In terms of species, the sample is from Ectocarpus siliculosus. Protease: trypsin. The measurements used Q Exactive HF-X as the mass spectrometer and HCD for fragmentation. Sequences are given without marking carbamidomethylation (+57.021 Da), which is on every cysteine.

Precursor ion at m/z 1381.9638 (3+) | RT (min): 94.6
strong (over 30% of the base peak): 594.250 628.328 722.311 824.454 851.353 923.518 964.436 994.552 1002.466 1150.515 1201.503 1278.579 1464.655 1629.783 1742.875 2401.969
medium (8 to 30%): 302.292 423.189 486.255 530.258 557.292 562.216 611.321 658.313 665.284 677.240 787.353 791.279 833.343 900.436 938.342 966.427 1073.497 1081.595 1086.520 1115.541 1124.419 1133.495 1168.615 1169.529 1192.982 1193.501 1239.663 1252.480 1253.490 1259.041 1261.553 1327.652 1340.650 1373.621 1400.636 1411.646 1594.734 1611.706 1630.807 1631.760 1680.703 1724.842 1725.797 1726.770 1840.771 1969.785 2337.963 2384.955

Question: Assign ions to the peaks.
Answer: 423.189 [y_3]; 486.255 [b_4]; 530.258 [y_5-CH4SO]; 557.292 [b_5]; 562.216 [internal-PDGYE]; 594.250 [y_5]; 611.321 [b_13-H2O++]; 628.328 [b_6]; 658.313 [y_7-CH4SO]; 665.284 [y_6]; 677.240 [internal-PDGYED]; 722.311 [y_7]; 787.353 [y_8-CH4SO]; 824.454 [b_8]; 833.343 [y_8-H2O]; 851.353 [y_8]; 900.436 [y_9-CH4SO]; 923.518 [b_9]; 964.436 [y_9]; 994.552 [b_10]; 1081.595 [b_11]; 1086.520 [y_10-CH4SO]; 1133.495 [y_10-NH3]; 1150.515 [y_10]; 1168.615 [b_12]; 1192.982 [y_20-NH3++]; 1201.503 [y_20++]; 1239.663 [b_13]; 1261.553 [y_11-NH3]; 1278.579 [y_11]; 1464.655 [y_12]; 1611.706 [y_13]; 1629.783 [b_17]; 1724.842 [b_18-H2O]; 1742.875 [b_18]; 1840.771 [y_15]; 2384.955 [y_20-NH3]; 2401.969 [y_20]

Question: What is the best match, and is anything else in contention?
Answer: KEEVAAPVVASSATSSDIPDGYEDNFWQWLEGAGNM[Oxidation]EK 99%

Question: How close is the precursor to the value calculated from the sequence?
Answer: Against the calculated m/z of 1381.9637, the error is +0.1 ppm.

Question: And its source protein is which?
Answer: Uncharacterized protein (Esi_0000_0489, D8LBJ5), residues 76 to 113.